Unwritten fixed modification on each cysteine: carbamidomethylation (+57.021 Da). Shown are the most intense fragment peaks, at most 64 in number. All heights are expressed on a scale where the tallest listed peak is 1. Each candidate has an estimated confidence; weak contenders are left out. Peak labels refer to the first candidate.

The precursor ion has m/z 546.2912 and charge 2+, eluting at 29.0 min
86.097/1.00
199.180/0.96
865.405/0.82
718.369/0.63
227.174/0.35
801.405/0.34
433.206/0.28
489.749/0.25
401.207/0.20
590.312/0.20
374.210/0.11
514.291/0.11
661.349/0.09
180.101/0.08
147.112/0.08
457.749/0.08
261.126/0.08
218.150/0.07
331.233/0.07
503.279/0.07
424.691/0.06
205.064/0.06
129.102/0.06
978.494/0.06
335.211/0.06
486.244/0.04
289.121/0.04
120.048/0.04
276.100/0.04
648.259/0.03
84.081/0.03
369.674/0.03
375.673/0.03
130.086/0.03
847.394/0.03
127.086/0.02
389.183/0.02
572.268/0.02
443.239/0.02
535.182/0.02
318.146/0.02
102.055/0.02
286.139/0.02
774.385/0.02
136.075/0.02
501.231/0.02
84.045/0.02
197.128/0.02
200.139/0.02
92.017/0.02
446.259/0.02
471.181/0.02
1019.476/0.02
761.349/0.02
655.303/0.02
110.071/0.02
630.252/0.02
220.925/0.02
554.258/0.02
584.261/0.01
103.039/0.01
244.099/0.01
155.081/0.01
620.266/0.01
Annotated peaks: 147.112 y1 +K | 218.150 y2 +A | 331.233 y3 +L | 446.259 y4 +D | 503.279 y5 +G | 590.312 y6 +S | 661.349 y7 +A | 718.369 y8 +G | 865.405 y9 +M(+15.99) | 433.206 y9(2+) | 978.494 y10 +I | 489.749 y10(2+) | 227.174 b2 +II | 374.210 b3 +M(+15.99) | 761.349 b8 | 129.102 y1-18 | 130.086 y1-17 | 200.139 y2-18 | 801.405 y9-64 | 847.394 y9-18 | 401.207 y9-64(2+) | 424.691 y9-17(2+) | 457.749 y10-64(2+) | 199.180 a2 | 514.291 precursor-64(2+) | 205.064 internal M(+15.99)G | 261.126 internal IM(+15.99) | 276.100 internal M(+15.99)GA | 286.139 internal GDL | 318.146 internal IM(+15.99)G | 389.183 internal IM(+15.99)GA | 84.081 Imm-K-17 | 86.097 Imm-L/I
Likeliest peptide: IIM(+15.99)GASGDLAK (99%)
Chemical formula: C46H82N12O16S
Monoisotopic mass: 1090.5692 Da
Error: -1.3 ppm
Explained intensity: 89%
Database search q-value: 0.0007
Protein match: Glucose-6-phosphate 1-dehydrogenase (G6PD, P11413)
Residues: 35-45
Taxon: Homo sapiens
Measured neutral mass: 1090.568 Da
Specificity: one end was not made by the enzyme
Order taken from the database: none

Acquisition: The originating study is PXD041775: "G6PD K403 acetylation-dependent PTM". This sample is of Homo sapiens origin. Conditions of this sample: strain: HEK293T; material: immunoprecipitated Flag-tagged G6PD (gel band); extract: anti-Flag immunoprecipitation, in-gel tryptic digest. Digest: trypsin. The spectra come from Q Exactive, and fragmentation was by HCD.